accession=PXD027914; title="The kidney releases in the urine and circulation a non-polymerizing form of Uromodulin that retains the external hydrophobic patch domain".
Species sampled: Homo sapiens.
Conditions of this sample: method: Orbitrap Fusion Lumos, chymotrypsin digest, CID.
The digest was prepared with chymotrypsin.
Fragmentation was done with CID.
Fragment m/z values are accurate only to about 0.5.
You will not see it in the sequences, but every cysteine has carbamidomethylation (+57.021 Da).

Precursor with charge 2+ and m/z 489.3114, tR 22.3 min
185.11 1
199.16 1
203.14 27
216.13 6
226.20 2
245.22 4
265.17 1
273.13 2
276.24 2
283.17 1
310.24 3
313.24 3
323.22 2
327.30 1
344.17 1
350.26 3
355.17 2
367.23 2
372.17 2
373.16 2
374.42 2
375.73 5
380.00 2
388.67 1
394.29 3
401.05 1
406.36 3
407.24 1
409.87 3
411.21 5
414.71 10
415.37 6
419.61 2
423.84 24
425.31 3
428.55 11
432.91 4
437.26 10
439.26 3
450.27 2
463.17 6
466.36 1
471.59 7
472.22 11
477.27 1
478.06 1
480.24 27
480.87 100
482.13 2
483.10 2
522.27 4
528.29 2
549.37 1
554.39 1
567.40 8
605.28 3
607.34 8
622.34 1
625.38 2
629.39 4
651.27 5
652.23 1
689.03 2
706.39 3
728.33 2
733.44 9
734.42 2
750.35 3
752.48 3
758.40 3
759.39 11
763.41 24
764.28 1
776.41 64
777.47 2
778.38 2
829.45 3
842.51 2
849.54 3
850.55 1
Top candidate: KPGQPPKLL
Estimated probability: 99%
Modified residues: none | Share of listed intensity explained: 20% | Taxon: Homo sapiens | Termini: one end was not made by the enzyme
Peaks accounted for:
| m/z | ion |
|---|---|
| 226.20 | b2 |
| 245.22 | y2 |
| 394.29 | b4-NH3 |
| 411.21 | b4 |
| 423.84 | b8(2+) |
| 425.31 | y8(2+) |
| 480.24 | parent-H2O(2+) |
| 567.40 | y5 |
| 605.28 | b6 |
| 733.44 | b7 |
| 734.42 | b7 isotope |
| 752.48 | y7 |
| 829.45 | b8-NH3 |
| 849.54 | y8 |
| 850.55 | y8 isotope |